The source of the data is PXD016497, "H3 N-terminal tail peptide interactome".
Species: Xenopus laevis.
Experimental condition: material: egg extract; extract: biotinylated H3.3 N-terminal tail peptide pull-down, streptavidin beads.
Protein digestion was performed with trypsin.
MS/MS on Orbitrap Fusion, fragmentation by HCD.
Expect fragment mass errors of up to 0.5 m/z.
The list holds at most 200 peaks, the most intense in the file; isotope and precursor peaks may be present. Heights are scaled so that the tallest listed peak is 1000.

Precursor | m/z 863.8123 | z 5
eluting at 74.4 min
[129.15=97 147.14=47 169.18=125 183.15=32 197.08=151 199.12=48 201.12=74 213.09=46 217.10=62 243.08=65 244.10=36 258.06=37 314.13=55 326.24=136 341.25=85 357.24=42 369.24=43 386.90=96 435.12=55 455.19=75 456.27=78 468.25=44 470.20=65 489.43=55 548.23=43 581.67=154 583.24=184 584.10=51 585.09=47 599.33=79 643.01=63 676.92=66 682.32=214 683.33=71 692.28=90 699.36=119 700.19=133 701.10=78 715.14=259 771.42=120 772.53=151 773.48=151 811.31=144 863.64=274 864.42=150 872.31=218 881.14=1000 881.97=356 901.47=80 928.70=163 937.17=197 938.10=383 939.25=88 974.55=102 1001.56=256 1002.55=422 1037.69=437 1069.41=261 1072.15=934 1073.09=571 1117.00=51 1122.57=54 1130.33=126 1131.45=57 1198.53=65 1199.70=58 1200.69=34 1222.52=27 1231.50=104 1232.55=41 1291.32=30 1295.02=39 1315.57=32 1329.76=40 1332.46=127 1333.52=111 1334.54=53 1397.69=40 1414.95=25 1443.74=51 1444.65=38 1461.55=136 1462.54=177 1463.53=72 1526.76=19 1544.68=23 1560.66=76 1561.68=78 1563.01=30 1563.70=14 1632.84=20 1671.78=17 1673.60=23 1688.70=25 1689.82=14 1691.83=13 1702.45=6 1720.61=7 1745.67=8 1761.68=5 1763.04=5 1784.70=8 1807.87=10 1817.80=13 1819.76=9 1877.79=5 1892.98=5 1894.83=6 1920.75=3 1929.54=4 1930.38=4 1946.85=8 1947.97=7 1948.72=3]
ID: GGSGPRNWGSIKEAFSEIEAVPVEEQVETTETEATEEHGK [98%]
PTMs: none
Mass error: +1.2 ppm
Share of listed intensity explained: 42%
Bond coverage: 19 of 39
Order not shown by the fragments: G1-G9, S10-I11, K12-A14, S16-E17, I18-A20, P22-E25, T32-E33, T35-E36, H38-G39
Peak annotations: 129.15 -> y1-H2O, 147.14 -> y1, 341.25 -> y3, 435.12 -> b9^2, 470.20 -> y4, 682.32 -> y6-H2O, 692.28 -> b20^3, 699.36 -> b14^2, 700.19 -> y6, 701.10 -> y6+i, 771.42 -> y7, 881.14 -> b17^2, 1001.56 -> y9, 1037.69 -> b20^2, 1069.41 -> b11, 1072.15 -> y19^2, 1130.33 -> y10, 1131.45 -> y10+i, 1231.50 -> y11, 1232.55 -> y11+i, 1315.57 -> y12-NH3, 1332.46 -> y12, 1333.52 -> y12+i, 1397.69 -> b14, 1461.55 -> y13, 1544.68 -> b15, 1560.66 -> y14, 1561.68 -> y14+i, 1688.70 -> y15, 1689.82 -> y15+i